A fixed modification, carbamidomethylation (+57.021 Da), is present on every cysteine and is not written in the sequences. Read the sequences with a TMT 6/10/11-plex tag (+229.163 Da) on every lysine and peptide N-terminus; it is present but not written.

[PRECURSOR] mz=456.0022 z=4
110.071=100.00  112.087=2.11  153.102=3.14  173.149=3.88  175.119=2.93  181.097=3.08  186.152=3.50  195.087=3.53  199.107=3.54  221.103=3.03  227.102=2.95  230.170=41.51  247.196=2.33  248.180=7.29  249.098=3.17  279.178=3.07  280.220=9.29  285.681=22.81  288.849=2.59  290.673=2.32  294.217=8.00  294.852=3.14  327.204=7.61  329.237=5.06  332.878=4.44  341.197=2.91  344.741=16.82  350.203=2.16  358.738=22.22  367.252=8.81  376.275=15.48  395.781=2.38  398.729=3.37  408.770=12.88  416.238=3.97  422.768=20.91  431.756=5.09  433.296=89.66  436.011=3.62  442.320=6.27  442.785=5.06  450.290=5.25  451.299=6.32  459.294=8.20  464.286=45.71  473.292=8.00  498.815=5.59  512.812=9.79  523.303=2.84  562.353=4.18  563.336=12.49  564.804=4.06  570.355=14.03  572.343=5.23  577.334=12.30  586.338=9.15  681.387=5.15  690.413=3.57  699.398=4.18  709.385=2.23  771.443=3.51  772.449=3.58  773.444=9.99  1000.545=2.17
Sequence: KEQT(+79.97)PEHGK
P(correct): 99%
Mods: phosphorylation on T4
Molecular formula: C68[13C]12H133N17[15N]3O25P
Monoisotopic mass: 1819.9802 Da
Explained intensity: 65%
From protein: Ribosomal L1 domain-containing protein 1 (RSL1D1, O76021)
Protein positions: 337-345
Taxon: Homo sapiens
Neutral mass: 1819.980 Da
Order not shown by the fragments: none
Peak labels: y1 at 376.275 | y2 at 433.296 | y3 at 570.355 | y3^2 at 285.681 | y4 at 699.398 | y4^2 at 350.203 | y5^2 at 398.729 | b1^2 at 294.217 | b2^2 at 358.738 | b3^2 at 422.768 | y4-H2O at 681.387 | y4-H2O^2 at 341.197 | b4-H3PO4^2 at 464.286 | b5-H3PO4^2 at 512.812 | b6-H3PO4^2 at 577.334 | int. HG at 195.087 | int. PE-CO at 199.107 | int. PE at 227.102 | H immonium at 110.071 | intact tag at 230.170

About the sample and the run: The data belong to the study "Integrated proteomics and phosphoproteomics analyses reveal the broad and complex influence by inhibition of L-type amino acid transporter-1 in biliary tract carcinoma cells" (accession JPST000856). Organism(s): Homo sapiens. Sample conditions: strain: HuCCT1; material: biliary tract cancer cells; extract: IMAC phosphopeptide enrichment. Digest: trypsin. What were the spectra measured on? Q Exactive.